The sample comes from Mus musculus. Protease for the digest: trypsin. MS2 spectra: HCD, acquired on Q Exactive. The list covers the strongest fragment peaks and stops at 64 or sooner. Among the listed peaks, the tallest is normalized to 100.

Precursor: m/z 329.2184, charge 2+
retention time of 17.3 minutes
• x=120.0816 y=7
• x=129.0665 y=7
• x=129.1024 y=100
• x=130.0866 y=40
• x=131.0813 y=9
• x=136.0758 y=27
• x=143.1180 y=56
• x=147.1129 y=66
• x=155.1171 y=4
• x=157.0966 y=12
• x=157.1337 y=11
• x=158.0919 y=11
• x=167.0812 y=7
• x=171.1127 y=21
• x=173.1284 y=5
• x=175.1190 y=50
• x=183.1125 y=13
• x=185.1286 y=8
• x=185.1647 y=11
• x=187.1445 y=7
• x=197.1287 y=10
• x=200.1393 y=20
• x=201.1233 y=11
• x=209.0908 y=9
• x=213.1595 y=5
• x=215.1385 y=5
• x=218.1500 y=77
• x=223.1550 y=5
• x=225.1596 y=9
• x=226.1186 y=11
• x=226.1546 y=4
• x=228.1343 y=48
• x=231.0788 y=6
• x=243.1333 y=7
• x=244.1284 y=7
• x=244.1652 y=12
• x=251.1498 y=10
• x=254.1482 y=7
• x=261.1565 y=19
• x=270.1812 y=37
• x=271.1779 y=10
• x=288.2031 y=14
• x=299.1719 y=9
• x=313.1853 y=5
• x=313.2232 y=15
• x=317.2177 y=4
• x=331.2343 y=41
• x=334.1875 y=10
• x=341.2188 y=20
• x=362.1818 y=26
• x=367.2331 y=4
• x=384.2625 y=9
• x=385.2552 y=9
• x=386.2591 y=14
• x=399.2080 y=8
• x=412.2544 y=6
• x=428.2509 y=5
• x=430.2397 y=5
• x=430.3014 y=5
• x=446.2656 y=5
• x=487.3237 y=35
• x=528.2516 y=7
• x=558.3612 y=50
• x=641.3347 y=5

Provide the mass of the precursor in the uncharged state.
656.422 Da, the result of (m/z minus 1.00728) times 2.

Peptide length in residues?
Number of residues: 7.

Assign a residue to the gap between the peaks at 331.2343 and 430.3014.
The gap amounts to 99.0671; the matching residue is valine (V) at residue mass 99.0684.

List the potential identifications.
  VAGVLAK 99%

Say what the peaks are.
129.0665 internal-AG
129.1024 y(1)-18
130.0866 y(1)-17
143.1180 a(2)
147.1129 y(1)
157.0966 internal-GV
157.1337 internal-LA-28
171.1127 b(2)
185.1286 internal-LA
185.1647 internal-VL-28
200.1393 a(3)
201.1233 y(2)-17
213.1595 internal-VL
218.1500 y(2)
228.1343 b(3)
244.1652 y(5)^2
270.1812 internal-GVL
313.2232 y(3)-18
331.2343 y(3)
341.2188 internal-AGVL
430.3014 y(4)
487.3237 y(5)
558.3612 y(6)